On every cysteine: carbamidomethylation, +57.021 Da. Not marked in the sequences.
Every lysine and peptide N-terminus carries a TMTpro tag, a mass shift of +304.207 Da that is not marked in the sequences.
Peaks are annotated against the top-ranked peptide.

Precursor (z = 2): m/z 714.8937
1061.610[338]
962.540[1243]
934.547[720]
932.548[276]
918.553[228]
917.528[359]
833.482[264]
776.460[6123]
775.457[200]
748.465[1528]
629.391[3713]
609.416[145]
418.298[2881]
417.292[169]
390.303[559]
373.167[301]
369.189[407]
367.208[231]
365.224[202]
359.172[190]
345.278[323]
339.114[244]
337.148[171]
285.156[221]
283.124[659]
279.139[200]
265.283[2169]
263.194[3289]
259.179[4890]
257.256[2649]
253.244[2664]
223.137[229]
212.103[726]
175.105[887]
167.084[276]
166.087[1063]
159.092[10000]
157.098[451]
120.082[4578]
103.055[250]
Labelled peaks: y1 166.087 | b1 418.298 | b3 629.391 | b4 776.460 | b5 962.540 | b6 1061.610 | a1 390.303 | a4 748.465 | a5 934.547 | PN internal 212.103 | PNF internal 359.172 | imm(F) 120.082 | imm(W) 159.092
Plausible peptides:
- IPNFWVTTF (near certain)
Modifications: only the fixed ones
Formula: C65[13C]7H102N12[15N]2O16
Theoretical neutral mass: 1427.7774 Da
Precursor error: -3.2 ppm
Matched intensity: 60%
Cleavages seen: 6 of 8
Observed mass: 1427.773 Da
Specificity: one end was not made by the enzyme
Order not fixed by the main ion series: P2-N3

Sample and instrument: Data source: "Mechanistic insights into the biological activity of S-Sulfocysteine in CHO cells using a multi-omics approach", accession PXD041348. The sample originates from Cricetulus griseus. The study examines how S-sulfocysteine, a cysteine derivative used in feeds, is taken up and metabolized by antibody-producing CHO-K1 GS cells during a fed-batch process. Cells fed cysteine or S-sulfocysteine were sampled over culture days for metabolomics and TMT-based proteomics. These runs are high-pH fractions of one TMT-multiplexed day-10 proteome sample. The sample: run type: fraction series; strain: CHO-K1 GS; material: cells; extract: tryptic peptides, high pH reversed-phase fraction; fraction: fraction 4. Protease used: trypsin. Which instrument? timsTOF Pro.